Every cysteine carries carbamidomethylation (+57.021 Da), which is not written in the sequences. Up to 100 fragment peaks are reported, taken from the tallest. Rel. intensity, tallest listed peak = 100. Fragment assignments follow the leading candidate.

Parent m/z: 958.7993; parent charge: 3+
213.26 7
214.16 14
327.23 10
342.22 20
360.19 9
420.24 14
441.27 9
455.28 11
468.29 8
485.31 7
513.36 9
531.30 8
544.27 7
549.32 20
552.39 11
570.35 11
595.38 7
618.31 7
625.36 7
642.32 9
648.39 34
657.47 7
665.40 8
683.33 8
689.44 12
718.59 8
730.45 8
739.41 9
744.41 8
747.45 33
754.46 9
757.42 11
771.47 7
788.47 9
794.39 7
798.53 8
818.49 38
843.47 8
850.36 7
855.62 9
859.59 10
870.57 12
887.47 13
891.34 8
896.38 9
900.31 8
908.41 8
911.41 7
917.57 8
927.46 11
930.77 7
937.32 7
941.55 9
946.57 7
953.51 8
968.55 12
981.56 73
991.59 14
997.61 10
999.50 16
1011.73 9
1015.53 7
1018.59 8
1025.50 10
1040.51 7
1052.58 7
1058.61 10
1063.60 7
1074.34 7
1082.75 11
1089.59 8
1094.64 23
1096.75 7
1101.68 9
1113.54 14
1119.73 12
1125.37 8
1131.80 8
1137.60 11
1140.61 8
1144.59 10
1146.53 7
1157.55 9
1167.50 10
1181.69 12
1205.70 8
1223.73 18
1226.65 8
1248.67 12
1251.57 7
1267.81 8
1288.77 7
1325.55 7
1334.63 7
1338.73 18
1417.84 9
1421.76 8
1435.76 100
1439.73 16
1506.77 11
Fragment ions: 420.24 is y(3) +CLK, 549.32 is y(4) +E, 648.39 is y(5) +V, 747.45 is y(6) +V, 818.49 is y(7) +A, 981.56 is y(8) +Y, 1094.64 is y(9) +I, 1223.73 is y(10) +E, 1338.73 is y(11) +D, 1435.76 is y(12) +P, 718.59 is y(12)(2+), 1506.77 is y(13) +A, 859.59 is y(15)(2+) +PN, 1181.69 is y(21)(2+), 214.16 is b(2) +VN, 327.23 is b(3) +L, 513.36 is b(4) +W, 642.32 is b(5) +E, 757.42 is b(6) +D, 870.57 is b(7) +L, 999.50 is b(8) +E, 1157.55 is b(10) +TG, 1439.73 is b(13) +PNA, 531.30 is y(4)-H2O, 730.45 is y(6)-NH3, 1205.70 is y(10)-H2O, 625.36 is b(5)-NH3, 739.41 is b(6)-H2O, 1140.61 is b(10)-NH3, 1421.76 is b(13)-H2O, 485.31 is a(4), 1226.65 is a(11)
Peptide call: VNLWEDLETGPNAPDEIYAVVECLK (0.99)
PTMs: only the fixed ones
Elemental formula: C128H196N30O43S
Calculated monoisotopic mass: 2873.3793 Da
Matched intensity: 49%
Bonds covered: 19 of 24
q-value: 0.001
Residues the ladder does not order: V1-N2, T9-G10, P11-N12, C23-K25

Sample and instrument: Conditions of this sample: run type: fraction series; organism: Candidatus Nanohaloarchaeum antarcticus with Halorubrum lacusprofundi (enrichment co-culture); material: cells (whole cell protein extract); extract: SDS-PAGE gel slice, in-gel trypsin digest; fraction: gel slice below 52 kDa. Protease for the digest: trypsin. Measurements were performed with Orbitrap Fusion Lumos as the instrument. Expect fragment mass errors of up to 0.5 m/z.